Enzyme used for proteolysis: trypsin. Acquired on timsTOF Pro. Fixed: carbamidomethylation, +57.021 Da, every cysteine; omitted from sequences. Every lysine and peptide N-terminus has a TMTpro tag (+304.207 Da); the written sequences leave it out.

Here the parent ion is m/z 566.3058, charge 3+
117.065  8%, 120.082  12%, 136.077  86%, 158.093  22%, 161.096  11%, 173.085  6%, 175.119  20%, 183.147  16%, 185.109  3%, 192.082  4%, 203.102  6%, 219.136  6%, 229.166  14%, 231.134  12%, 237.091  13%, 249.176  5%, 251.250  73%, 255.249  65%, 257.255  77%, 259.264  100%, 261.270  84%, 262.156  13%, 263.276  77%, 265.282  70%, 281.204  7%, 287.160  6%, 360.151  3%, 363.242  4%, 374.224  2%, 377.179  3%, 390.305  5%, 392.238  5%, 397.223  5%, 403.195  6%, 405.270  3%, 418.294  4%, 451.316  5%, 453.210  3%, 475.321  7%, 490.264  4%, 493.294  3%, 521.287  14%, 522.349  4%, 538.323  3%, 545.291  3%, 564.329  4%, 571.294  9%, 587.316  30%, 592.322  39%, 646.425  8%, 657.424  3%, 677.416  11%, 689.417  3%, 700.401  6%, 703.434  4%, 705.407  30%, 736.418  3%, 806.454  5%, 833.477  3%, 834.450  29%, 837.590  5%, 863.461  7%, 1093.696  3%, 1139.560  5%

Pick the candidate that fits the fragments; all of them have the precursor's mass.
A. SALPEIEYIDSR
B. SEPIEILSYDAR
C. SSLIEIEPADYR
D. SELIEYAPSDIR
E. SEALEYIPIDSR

(E)
Matched ions (b and y): 4 for A, 2 for B, 2 for C, 4 for D and 11 for E.

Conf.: 99%
Explained peaks: immonium Y at 136.077 | y(1)-NH3 at 158.093 | y(1) at 175.119 | y(2) at 262.156 | y(3)-NH3 at 360.151 | y(3) at 377.179 | y(4) at 490.264 | a(2) at 493.294 | b(2) at 521.287 | a(3) at 564.329 | y(5) at 587.316 | b(3) at 592.322 | a(4) at 677.416 | y(6) at 700.401 | b(4) at 705.407 | a(5) at 806.454 | b(5) at 834.450 | y(7) at 863.461